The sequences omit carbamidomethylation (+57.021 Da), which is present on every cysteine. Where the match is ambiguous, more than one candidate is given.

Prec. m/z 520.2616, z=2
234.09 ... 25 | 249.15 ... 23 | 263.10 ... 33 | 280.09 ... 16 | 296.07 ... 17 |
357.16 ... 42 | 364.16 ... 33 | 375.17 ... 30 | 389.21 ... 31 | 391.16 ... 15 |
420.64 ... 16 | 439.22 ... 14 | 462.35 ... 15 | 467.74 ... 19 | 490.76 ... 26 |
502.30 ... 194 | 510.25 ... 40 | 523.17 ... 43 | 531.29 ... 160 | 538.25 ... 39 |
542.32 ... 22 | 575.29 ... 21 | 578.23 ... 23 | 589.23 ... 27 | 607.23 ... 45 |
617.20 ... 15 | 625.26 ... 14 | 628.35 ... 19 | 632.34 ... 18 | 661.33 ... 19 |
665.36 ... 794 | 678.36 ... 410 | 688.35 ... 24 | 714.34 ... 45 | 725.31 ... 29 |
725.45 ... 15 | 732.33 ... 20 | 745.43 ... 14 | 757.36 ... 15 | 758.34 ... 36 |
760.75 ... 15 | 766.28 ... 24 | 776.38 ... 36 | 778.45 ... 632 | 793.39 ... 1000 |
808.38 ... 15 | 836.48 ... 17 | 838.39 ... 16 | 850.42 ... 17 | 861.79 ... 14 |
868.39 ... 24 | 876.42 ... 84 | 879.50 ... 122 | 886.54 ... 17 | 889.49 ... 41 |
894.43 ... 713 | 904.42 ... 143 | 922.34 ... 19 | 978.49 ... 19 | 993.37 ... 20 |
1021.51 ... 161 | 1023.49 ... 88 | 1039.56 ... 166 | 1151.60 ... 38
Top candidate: CTLYIVDR [high, 90%]
Chemical formula: C45H74N12O14S
Theoretical neutral mass: 1038.5168 Da
Share of listed intensity explained: 32%
Backbone bonds with an ion: 5 of 7
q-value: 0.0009
Order taken from the database: V6-R8
Ion assignments:
234.09 ... 25 = a2 | 249.15 ... 23 = none | 263.10 ... 33 = none | 280.09 ... 16 = none | 296.07 ... 17 = none |
357.16 ... 42 = b3-H2O | 364.16 ... 33 = none | 375.17 ... 30 = b3 | 389.21 ... 31 = y3 | 391.16 ... 15 = none |
420.64 ... 16 = none | 439.22 ... 14 = none | 462.35 ... 15 = none | 467.74 ... 19 = none | 490.76 ... 26 = none |
502.30 ... 194 = y4 | 510.25 ... 40 = none | 523.17 ... 43 = none | 531.29 ... 160 = none | 538.25 ... 39 = none |
542.32 ... 22 = none | 575.29 ... 21 = none | 578.23 ... 23 = none | 589.23 ... 27 = none | 607.23 ... 45 = none |
617.20 ... 15 = none | 625.26 ... 14 = none | 628.35 ... 19 = none | 632.34 ... 18 = none | 661.33 ... 19 = none |
665.36 ... 794 = y5 | 678.36 ... 410 = none | 688.35 ... 24 = none | 714.34 ... 45 = none | 725.31 ... 29 = none |
725.45 ... 15 = none | 732.33 ... 20 = none | 745.43 ... 14 = none | 757.36 ... 15 = none | 758.34 ... 36 = none |
760.75 ... 15 = none | 766.28 ... 24 = none | 776.38 ... 36 = none | 778.45 ... 632 = y6 | 793.39 ... 1000 = none |
808.38 ... 15 = none | 836.48 ... 17 = none | 838.39 ... 16 = none | 850.42 ... 17 = none | 861.79 ... 14 = none |
868.39 ... 24 = none | 876.42 ... 84 = none | 879.50 ... 122 = y7 | 886.54 ... 17 = none | 889.49 ... 41 = none |
894.43 ... 713 = none | 904.42 ... 143 = none | 922.34 ... 19 = none | 978.49 ... 19 = none | 993.37 ... 20 = none |
1021.51 ... 161 = none | 1023.49 ... 88 = none | 1039.56 ... 166 = none | 1151.60 ... 38 = none
Further peaks fit a co-eluting peptide: FTDFNEIR, 2+, precursor 521.26. Ions: y4 531.29, b5 625.26, y5 678.36, y6 793.39, y7 894.43

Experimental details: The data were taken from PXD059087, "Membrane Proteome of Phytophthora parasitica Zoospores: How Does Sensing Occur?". The origin of the sample is Phytophthora nicotianae. Recorded for this sample: material: zoospore flagella membrane fraction; time: zoospore stage; medium: V8 liquid medium, then 2% water agar for 7 days, zoospores released in water; extract: membrane-enriched (Mem-PER), SDS-PAGE gel band in-gel tryptic digest. Peptides were produced with trypsin as the protease. For these measurements the instrument was timsTOF Pro.